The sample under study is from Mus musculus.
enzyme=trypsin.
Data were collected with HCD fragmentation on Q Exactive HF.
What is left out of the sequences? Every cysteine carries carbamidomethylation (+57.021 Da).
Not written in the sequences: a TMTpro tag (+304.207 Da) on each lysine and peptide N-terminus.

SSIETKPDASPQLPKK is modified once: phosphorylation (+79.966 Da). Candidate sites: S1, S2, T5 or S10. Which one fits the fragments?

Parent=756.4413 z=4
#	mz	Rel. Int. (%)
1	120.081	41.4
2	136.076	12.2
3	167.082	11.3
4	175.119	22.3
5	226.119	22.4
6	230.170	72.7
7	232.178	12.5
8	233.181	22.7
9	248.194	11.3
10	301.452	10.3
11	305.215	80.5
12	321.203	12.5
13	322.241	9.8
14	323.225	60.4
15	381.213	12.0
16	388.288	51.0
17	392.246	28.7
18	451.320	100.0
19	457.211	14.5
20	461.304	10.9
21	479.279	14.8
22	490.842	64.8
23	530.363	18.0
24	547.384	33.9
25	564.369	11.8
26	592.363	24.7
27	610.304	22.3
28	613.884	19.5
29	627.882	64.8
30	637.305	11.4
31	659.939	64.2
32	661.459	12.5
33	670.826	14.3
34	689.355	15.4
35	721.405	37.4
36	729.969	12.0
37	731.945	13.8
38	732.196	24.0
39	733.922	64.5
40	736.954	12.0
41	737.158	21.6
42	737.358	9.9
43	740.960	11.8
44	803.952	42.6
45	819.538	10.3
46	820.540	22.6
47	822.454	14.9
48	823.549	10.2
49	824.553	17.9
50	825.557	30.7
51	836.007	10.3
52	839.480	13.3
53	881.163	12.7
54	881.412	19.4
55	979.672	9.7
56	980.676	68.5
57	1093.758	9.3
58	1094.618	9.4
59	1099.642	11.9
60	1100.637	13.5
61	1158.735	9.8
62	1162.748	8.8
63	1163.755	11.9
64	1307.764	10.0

For b6^2 at 627.882, b8^2 at 733.922 and b5 at 822.454, S10 gives a match and placement on T5 gives none. Take b6^2 at 627.882, b4 at 721.405 and b8^2 at 733.922: this evidence fits S10 and not S2. Checked against b6^2 at 627.882, b4 at 721.405 and b8^2 at 733.922: S10 fits, no fit for S1. S10 is the modified position, so the peptide reads SSIETKPDAS[Phospho]PQLPKK.

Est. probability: 99%
Fragment annotation:
451.320	y1
305.215	tag ion
980.676	y3
627.882	b6^2
490.842	y3^2
733.922	b8^2
659.939	y6^2
803.952	b10-H3PO4^2
721.405	b4
547.384	y4^2
392.246	b1
592.363	b3
732.196	precursor-H3PO4^4 M+1
226.119	PQ internal
530.363	KP internal
822.454	b5
479.279	b2
731.945	precursor-H3PO4^4
729.969	y8-H3PO4^2
564.369	a3
836.007	y10-H3PO4^2
1093.758	y4